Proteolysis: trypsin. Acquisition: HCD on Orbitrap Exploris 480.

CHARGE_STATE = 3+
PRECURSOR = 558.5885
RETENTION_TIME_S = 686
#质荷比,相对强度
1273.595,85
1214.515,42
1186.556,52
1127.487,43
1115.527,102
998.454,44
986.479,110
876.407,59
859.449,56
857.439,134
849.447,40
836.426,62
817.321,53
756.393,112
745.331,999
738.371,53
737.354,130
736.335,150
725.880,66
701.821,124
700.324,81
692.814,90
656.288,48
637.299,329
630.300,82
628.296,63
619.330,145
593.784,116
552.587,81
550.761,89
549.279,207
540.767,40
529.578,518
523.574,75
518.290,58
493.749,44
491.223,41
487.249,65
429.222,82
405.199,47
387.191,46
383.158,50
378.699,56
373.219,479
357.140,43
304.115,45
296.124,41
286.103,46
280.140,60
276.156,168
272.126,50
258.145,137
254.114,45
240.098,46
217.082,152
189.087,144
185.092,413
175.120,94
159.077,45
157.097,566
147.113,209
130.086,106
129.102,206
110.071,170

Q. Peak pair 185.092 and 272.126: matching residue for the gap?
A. The gap equals 87.034 and corresponds to serine (S), which has a residue mass of 87.032.

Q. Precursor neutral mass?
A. The neutral mass is 1672.744 Da, from (m/z − 1.00728) × 3.

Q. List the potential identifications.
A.
- SPSESAEETHTLEEK: 0.99

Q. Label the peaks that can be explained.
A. 147.113 is y1 +K, 276.156 is y2 +E, 405.199 is y3 +E, 619.330 is y5 +TL, 756.393 is y6 +H, 378.699 is y6 2+, 857.439 is y7 +T, 429.222 is y7 2+, 986.479 is y8 +E, 493.749 is y8 2+, 1115.527 is y9 +E, 1186.556 is y10 +A, 593.784 is y10 2+, 1273.595 is y11 +S, 637.299 is y11 2+, 701.821 is y12 2+ +E, 745.331 is y13 2+ +S, 529.578 is y14 3+ +P, 185.092 is b2 +SP, 272.126 is b3 +S, 817.321 is b8, 129.102 is y1-H2O, 130.086 is y1-NH3, 258.145 is y2-H2O, 387.191 is y3-H2O, 628.296 is y11-H2O 2+, 692.814 is y12-H2O 2+, 736.335 is y13-H2O 2+, 254.114 is b3-H2O, 383.158 is b4-H2O, 157.097 is a2, 552.587 is p-H2O 3+, 159.077 is int(SA), 189.087 is int(SE-CO), 217.082 is int(SE), 286.103 is int(SES-H2O), 304.115 is int(SES), 110.071 is immonium H